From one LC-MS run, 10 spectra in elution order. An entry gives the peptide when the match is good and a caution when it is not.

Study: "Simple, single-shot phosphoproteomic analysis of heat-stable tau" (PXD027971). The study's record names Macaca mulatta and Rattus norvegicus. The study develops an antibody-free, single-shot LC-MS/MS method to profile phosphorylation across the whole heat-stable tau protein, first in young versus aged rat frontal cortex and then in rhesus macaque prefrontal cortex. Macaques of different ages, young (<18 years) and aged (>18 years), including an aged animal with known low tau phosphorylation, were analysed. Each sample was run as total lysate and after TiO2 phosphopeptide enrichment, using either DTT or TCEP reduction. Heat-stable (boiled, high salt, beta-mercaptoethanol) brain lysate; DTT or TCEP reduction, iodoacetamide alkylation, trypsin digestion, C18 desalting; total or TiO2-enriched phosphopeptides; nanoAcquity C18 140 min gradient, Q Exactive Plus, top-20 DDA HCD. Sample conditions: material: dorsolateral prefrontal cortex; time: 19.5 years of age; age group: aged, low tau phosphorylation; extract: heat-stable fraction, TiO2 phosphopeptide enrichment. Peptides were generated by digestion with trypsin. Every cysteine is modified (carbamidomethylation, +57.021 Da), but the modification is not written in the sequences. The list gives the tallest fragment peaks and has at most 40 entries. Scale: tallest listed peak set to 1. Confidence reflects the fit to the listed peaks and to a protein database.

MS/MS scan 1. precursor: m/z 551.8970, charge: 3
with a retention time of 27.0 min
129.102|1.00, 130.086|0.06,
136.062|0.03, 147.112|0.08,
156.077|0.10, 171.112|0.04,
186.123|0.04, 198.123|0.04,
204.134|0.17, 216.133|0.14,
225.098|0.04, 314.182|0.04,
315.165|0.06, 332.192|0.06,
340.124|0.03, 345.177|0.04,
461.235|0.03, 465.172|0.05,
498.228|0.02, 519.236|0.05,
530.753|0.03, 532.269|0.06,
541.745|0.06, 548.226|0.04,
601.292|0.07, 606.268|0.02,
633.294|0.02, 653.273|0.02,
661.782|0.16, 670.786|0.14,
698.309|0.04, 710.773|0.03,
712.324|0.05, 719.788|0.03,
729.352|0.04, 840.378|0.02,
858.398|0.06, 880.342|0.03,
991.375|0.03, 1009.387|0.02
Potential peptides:
* SKEESHEQS[Phospho]AEQGK (almost certain)
Modifications: phosphorylation on S9
Monoisotopic mass: 1652.6679 Da
Annotated peaks: 147.112: y1+ +K, 204.134: y2+ +G, 332.192: y3+ +Q, 461.235: y4+ +E, 532.269: y5+ +A, 216.133: b2+ +SK, 345.177: b3+ +E, 698.309: b6+ +ESH, 129.102: y1-H2O+, 130.086: y1-NH3+, 186.123: y2-H2O+, 314.182: y3-H2O+, 315.165: y3-NH3+, 601.292: y6-H3PO4+, 729.352: y7-H3PO4+, 858.398: y8-H3PO4+, 498.228: y9-H3PO4++, 541.745: y10-H3PO4++, 606.268: y11-H3PO4++, 670.786: y12-H3PO4++, 710.773: y12-H2O++, 198.123: b2-H2O+, 519.236: parent-H3PO4+++, 225.098: int. SH

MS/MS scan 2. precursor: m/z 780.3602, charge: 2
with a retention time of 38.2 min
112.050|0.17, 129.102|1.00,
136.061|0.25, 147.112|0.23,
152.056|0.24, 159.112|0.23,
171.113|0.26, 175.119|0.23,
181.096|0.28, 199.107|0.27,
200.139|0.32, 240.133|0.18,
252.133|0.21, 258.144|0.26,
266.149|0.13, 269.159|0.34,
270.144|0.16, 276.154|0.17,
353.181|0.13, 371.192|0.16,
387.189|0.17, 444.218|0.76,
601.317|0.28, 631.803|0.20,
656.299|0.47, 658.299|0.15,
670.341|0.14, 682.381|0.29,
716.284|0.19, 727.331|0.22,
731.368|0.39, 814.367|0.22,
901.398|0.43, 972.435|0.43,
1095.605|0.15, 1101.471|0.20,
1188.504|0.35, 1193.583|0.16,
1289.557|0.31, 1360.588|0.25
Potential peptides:
* AKS[Phospho]PVTKS[Phospho]PVEEK (highly likely)
Modifications: phosphorylation on S3 and phosphorylation on S8
Monoisotopic mass: 1558.7045 Da
Annotated peaks: 147.112: y1+ +K, 276.154: y2+ +E, 601.317: y5+ +PVE, 1193.583: y10+, 1360.588: y11+ +S[Phospho], 200.139: b2+ +AK, 129.102: y1-H2O+, 258.144: y2-H2O+, 387.189: y3-H2O+, 670.341: y6-H3PO4+, 1095.605: y10-H3PO4+, 631.803: y11-H3PO4++, 269.159: b3-H3PO4+, 731.368: parent-H3PO4++

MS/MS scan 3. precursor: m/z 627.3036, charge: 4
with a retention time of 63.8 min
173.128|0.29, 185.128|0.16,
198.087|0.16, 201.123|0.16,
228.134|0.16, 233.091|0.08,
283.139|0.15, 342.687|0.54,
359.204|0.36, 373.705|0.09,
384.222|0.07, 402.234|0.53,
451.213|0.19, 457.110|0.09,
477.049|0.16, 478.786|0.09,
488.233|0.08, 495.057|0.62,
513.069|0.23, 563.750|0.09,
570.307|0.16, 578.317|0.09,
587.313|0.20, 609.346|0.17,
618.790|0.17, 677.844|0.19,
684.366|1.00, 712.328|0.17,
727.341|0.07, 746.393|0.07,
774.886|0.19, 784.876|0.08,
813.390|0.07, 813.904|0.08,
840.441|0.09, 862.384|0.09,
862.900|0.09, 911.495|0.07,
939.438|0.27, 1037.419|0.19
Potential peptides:
* GSAGQAGRPGS[Phospho]PGHQGLAGVPGQPGTK (highly likely)
* GS[Phospho]AGQAGRPGSPGHQGLAGVPGQPGTK (less likely)
The peaks do not settle the modification site.
Modifications: phosphorylation on S11
Monoisotopic mass: 2505.1874 Da
Annotated peaks (first sequence): 402.234: y4+, 587.313: y6+ +GQ, 684.366: y7+ +P, 342.687: y7++, 911.495: y10+ +AGV, 862.900: y18++, 862.384: b19++, 384.222: y4-H2O+, 198.087: b3-H2O+, 813.390: b19-H3PO4++, 228.134: int. AGV, 283.139: int. PGQ

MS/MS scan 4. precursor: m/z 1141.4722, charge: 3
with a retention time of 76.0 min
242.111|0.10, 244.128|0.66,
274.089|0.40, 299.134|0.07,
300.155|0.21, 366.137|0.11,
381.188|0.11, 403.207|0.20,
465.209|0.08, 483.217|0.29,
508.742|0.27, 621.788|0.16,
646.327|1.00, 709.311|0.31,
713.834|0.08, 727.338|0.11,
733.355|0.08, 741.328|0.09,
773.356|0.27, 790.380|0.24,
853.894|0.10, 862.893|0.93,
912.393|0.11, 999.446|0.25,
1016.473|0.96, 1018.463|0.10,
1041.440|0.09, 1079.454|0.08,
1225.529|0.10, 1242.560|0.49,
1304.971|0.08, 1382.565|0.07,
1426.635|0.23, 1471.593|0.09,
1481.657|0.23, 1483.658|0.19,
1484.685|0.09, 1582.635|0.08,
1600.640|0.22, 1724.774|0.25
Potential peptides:
* LEEGVAS[Phospho]DEETEEAEPGSGPSPEPEGSPPAHPQ (more likely than not)
* LEEGVASDEET[Phospho]EEAEPGSGPSPEPEGSPPAHPQ (less likely)
The peaks do not settle the modification site.
Annotated peaks (first sequence): 244.128: y2+ +PQ, 381.188: y3+ +H, 646.327: y6+ +PPA, 733.355: y7+ +S, 790.380: y8+ +G, 1016.473: y10+ +PE, 508.742: y10++, 1242.560: y12+ +PE, 621.788: y12++, 1426.635: y14+ +PS, 713.834: y14++, 1483.658: y15+ +G, 1724.774: y18+ +PGS, 862.893: y18++, 773.356: y8-NH3+, 999.446: y10-NH3+, 1225.529: y12-NH3+, 853.894: y18-H2O++, 1018.463: y21-H2O++, 912.393: b9-H3PO4+, 1041.440: b10-H3PO4+, 1471.593: b14-H3PO4+, 1600.640: b15-H3PO4+, 242.111: int. PGS, 299.134: int. PGSG, 403.207: int. PPAH, 483.217: int. PGSGPS

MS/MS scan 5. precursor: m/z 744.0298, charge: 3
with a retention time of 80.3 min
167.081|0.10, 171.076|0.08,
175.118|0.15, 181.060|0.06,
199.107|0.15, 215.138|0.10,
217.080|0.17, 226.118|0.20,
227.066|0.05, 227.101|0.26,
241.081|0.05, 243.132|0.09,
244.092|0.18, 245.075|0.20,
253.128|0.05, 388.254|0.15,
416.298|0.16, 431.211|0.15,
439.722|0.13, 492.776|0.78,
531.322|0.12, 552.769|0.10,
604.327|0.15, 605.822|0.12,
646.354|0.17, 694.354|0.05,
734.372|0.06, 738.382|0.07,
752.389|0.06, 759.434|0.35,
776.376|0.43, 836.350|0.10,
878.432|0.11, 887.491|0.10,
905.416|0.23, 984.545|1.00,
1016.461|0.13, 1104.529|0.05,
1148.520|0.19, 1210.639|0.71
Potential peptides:
* TS[Phospho]PLKDNPSPEPQLDDIKR (highly likely)
* T[Phospho]SPLKDNPSPEPQLDDIKR (less likely)
The peaks do not settle the modification site.
Modifications: phosphorylation on S2
Monoisotopic mass: 2229.0678 Da
Annotated peaks (first sequence): 175.118: y1+ +R, 416.298: y3+ +IK, 531.322: y4+ +D, 646.354: y5+ +D, 759.434: y6+ +L, 887.491: y7+ +Q, 984.545: y8+ +P, 492.776: y8++, 1210.639: y10+ +PE, 605.822: y10++, 836.350: b7+, 171.076: b2-H3PO4+, 738.382: b7-H3PO4+, 199.107: int. PE-CO, 226.118: int. PQ, 227.101: int. PE

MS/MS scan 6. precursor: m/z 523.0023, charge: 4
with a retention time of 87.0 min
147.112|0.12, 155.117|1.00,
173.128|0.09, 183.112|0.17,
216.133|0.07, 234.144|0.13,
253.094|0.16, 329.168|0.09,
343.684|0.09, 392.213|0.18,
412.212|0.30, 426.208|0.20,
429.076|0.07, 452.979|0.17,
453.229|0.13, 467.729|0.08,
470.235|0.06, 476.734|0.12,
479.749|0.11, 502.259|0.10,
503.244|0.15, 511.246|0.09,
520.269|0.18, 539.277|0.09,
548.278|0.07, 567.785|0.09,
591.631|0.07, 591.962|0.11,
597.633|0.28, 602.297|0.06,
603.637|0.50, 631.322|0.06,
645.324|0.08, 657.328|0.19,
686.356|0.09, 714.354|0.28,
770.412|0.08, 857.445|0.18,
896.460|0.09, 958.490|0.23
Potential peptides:
* S[Phospho]LPDRTPFHTSLHQGTSK (about even)
* SLPDRT[Phospho]PFHTSLHQGTSK (about even)
The peaks do not settle the modification site.
Annotated peaks (first sequence): 147.112: y1+ +K, 234.144: y2+ +S, 392.213: y4+ +GT, 520.269: y5+ +Q, 657.328: y6+ +H, 329.168: y6++, 770.412: y7+ +L, 857.445: y8+ +S, 958.490: y9+ +T, 479.749: y9++, 548.278: y10++ +H, 603.637: y16+++, 452.979: y16++++, 216.133: y2-H2O+, 502.259: y5-H2O+, 503.244: y5-NH3+, 539.277: y10-H2O++, 183.112: b2-H3PO4+, 896.460: b8-H3PO4+, 567.785: b10-H3PO4++, 253.094: a2+, 470.235: int. PDRT, 714.354: int. PDRTPF, 453.229: y16++++ iso1

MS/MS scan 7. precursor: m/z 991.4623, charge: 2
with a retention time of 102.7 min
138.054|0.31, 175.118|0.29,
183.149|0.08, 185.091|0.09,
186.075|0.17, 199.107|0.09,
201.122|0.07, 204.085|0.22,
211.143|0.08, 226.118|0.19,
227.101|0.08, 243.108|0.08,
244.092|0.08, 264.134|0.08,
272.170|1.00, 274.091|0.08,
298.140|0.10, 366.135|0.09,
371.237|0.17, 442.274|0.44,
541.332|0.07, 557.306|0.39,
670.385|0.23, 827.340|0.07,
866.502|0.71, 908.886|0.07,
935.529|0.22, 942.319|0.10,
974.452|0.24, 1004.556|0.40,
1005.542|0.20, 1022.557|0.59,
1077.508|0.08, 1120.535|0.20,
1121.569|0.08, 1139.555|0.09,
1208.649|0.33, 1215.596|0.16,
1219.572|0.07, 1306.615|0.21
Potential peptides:
* AGMSSNQSVSS[Phospho]PVLDAVPR (highly likely)
Modifications: phosphorylation on S11
Monoisotopic mass: 1980.8976 Da
Annotated peaks: 175.118: y1+ +R, 272.170: y2+ +P, 371.237: y3+ +V, 442.274: y4+ +A, 557.306: y5+ +D, 670.385: y6+ +L, 866.502: y8+ +PV, 1120.535: y10+ +SS[Phospho], 1306.615: y12+ +SV, 935.529: y9-H3PO4+, 1022.557: y10-H3PO4+, 1208.649: y12-H3PO4+, 243.108: int. NQ

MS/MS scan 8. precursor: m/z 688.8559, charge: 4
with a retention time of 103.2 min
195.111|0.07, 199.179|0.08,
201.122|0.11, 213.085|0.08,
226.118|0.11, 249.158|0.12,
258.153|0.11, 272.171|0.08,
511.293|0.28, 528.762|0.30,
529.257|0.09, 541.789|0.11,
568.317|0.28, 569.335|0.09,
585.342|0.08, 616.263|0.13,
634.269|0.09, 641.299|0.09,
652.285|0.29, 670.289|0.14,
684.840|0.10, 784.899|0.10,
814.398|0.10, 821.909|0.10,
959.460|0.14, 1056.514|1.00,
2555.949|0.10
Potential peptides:
* RTPGVGKEDAVEETVKPGPEEGTLEK (highly likely)
Modifications: none
Monoisotopic mass: 2751.3927 Da
Annotated peaks: 959.460: y9+, 1056.514: y10+ +P, 528.762: y10++, 821.909: y15++, 258.153: b2+ +RT, 511.293: b5+ +PGV, 568.317: b6+ +G, 684.840: b13++, 784.899: b15++ +TV, 201.122: int. TV

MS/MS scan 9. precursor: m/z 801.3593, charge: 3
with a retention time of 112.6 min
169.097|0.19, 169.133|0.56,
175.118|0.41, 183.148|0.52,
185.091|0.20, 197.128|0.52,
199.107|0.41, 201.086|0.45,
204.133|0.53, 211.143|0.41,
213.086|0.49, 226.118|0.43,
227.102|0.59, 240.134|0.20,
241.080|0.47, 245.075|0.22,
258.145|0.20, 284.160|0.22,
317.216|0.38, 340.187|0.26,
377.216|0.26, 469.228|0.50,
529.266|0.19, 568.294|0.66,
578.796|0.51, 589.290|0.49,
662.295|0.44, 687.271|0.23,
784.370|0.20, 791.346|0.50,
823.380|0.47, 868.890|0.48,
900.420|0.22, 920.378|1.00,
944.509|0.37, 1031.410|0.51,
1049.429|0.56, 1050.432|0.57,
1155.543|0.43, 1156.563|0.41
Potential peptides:
* VPLEEPPLS[Phospho]PDVEEEDDDLGK (highly likely)
Modifications: phosphorylation on S9
Monoisotopic mass: 2401.0462 Da
Annotated peaks: 204.133: y2+ +GK, 317.216: y3+ +L, 662.295: y6+ +DDD, 791.346: y7+ +E, 920.378: y8+ +E, 1049.429: y9+ +E, 197.128: b2+ +VP, 568.294: b5+ +LEE, 529.266: y5-H2O+, 1031.410: y9-H2O+, 868.890: y16-H3PO4++, 944.509: b9-H3PO4+, 169.133: a2+, 183.148: int. PL-CO, 185.091: int. PD-CO, 199.107: int. EP-CO, 211.143: int. PL, 213.086: int. PD, 227.102: int. EP, 245.075: int. ED, 340.187: int. PLE, 469.228: int. PLEE, 687.271: int. PPLS[Phospho]PD, 1050.432: y9+ iso1

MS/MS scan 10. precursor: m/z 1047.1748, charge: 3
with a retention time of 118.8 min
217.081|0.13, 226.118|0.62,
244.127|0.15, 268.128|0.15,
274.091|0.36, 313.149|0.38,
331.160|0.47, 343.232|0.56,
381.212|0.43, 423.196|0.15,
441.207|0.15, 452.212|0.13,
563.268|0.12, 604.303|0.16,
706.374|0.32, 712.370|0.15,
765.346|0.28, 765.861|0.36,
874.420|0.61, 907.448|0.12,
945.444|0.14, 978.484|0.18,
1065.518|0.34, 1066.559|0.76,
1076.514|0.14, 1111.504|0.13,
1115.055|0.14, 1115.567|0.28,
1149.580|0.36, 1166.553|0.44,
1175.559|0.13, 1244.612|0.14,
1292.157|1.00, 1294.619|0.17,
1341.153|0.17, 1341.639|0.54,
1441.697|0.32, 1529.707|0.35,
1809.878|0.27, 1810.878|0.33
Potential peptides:
* GSVSQPSTPS[Phospho]PPKPTGIFQTSANSSFEPVK (highly likely)
Modifications: phosphorylation on S10
Monoisotopic mass: 3138.4911 Da
Annotated peaks: 343.232: y3+ +PVK, 706.374: y6+ +SFE, 907.448: y8+ +NS, 978.484: y9+ +A, 1065.518: y10+ +S, 1166.553: y11+ +T, 1294.619: y12+ +Q, 1441.697: y13+ +F, 1809.878: y17+, 1066.559: y20++ +PPK, 1341.153: y25++, 244.127: b3+ +GSV, 331.160: b4+ +S, 1149.580: y22-H3PO4++, 1292.157: y25-H3PO4++, 226.118: b3-H2O+, 313.149: b4-H2O+, 441.207: b5-H2O+, 1810.878: y17+ iso1